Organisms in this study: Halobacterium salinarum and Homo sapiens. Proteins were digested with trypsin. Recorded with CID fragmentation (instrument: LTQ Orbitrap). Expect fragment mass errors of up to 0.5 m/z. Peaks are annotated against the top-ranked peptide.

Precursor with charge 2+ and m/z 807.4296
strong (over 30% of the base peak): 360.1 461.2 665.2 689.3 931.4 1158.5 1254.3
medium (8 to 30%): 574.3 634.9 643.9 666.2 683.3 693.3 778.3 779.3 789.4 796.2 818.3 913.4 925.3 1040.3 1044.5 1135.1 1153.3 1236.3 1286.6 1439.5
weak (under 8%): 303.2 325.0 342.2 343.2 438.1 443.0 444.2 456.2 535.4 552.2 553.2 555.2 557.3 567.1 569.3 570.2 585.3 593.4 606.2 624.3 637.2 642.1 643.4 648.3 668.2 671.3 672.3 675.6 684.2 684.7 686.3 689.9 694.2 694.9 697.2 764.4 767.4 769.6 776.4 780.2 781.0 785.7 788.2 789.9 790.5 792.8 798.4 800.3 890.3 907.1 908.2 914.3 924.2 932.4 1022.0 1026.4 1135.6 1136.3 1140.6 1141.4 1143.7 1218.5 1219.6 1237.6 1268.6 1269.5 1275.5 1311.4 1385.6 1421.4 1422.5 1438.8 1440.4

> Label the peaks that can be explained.
360.1: y3 +GQR, 461.2: y4 +T, 574.3: y5 +L, 689.3: y6 +D, 818.3: y7 +E, 931.4: y8 +L, 1044.5: y9 +I, 1158.5: y10 +N, 1286.6: y11 +Q, 643.9: y11++, 1385.6: y12 +V, 693.3: y12++, 456.2: b4, 570.2: b5 +N, 683.3: b6 +I, 796.2: b7 +L, 925.3: b8 +E, 557.3: y5-NH3, 800.3: y7-H2O, 913.4: y8-H2O, 1026.4: y9-H2O, 1141.4: y10-NH3, 1269.5: y11-NH3, 634.9: y11-H2O++, 552.2: b5-H2O, 665.2: b6-H2O, 778.3: b7-H2O, 798.4: precursor-H2O++, 684.2: b6 isotope, 932.4: y8 isotope

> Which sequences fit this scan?
1. EVVQNILEDLTGQR - 99%

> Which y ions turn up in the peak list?
y3, y4, y5, y6, y7, y8, y9, y10, y11 and y12.

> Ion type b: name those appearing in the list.
b4, b5, b6, b7 and b8.